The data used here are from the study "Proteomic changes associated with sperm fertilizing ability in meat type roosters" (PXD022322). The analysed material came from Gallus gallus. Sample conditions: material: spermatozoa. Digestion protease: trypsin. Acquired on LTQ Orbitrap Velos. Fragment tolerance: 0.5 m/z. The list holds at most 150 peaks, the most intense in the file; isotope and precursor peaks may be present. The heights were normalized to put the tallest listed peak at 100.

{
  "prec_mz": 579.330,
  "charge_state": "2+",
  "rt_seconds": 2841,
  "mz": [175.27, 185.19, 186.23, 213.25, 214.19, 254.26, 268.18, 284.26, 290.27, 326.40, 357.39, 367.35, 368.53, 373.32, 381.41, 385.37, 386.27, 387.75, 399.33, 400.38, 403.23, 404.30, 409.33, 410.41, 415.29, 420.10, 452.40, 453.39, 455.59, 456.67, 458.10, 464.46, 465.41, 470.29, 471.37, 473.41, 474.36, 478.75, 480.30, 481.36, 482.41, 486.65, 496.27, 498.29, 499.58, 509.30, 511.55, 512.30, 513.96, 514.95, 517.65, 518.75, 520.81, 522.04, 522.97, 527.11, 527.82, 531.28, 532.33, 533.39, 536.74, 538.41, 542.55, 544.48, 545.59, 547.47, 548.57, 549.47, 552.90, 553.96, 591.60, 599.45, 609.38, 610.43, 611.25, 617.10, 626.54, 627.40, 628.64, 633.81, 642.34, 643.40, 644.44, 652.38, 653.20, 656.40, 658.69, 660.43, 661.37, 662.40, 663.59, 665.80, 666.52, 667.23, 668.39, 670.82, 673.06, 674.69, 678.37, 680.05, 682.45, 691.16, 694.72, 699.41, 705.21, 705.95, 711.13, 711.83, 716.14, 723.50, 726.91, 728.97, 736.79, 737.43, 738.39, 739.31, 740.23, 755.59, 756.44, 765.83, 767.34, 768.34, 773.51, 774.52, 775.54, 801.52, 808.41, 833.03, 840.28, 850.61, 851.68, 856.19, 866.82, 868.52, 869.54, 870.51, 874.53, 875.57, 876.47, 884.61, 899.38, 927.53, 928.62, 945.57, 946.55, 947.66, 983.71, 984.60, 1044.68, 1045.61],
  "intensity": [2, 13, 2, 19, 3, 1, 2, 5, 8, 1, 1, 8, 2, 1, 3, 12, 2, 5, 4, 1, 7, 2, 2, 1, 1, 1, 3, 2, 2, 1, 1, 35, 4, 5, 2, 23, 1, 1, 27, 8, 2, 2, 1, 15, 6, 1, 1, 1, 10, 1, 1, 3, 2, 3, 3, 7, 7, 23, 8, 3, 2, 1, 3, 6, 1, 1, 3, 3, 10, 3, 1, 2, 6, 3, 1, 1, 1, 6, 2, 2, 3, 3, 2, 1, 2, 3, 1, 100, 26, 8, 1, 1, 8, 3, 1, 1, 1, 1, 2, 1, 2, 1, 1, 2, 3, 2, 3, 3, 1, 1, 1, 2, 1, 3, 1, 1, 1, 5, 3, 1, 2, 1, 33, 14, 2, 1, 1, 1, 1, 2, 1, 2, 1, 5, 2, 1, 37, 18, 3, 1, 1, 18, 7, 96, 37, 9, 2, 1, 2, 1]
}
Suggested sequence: LVATIEQIDR [almost certain]
Molecular formula: C50H88N14O17
Explained intensity: 71%
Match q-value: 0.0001
Measured neutral mass: 1156.645 Da
Peaks accounted for: 660.43 (y5+), 945.57 (y8+), 874.53 (y7+), 946.55 (y8+ isotope), 464.46 (y8-H2O++), 773.51 (y6+), 480.30 (b5-H2O+), 661.37 (y5+ isotope), 531.28 (y4+), 473.41 (y8++), 213.25 (b2+), 927.53 (y8-H2O+), 875.57 (y7+ isotope), 498.29 (b5+), 774.52 (y6+ isotope), 185.19 (a2+), 385.37 (b4+), 513.96 (y9-H2O++), 367.35 (b4-H2O+), 532.33 (y4+ isotope), 481.36 (b5-H2O+ isotope), 290.27 (y2+), 403.23 (y3+), 609.38 (b6-H2O+), 627.40 (b6+), 284.26 (b3+), 868.52 (b8+), 643.40 (y5-NH3+), 642.34 (y5-H2O+), 610.43 (b6-H2O+ isotope), 737.43 (b7-H2O+), 850.61 (b8-H2O+), 404.30 (y3+ isotope), 869.54 (b8+ isotope), 368.53 (b4-H2O+ isotope), 738.39 (b7-H2O+ isotope), 851.68 (b8-H2O+ isotope)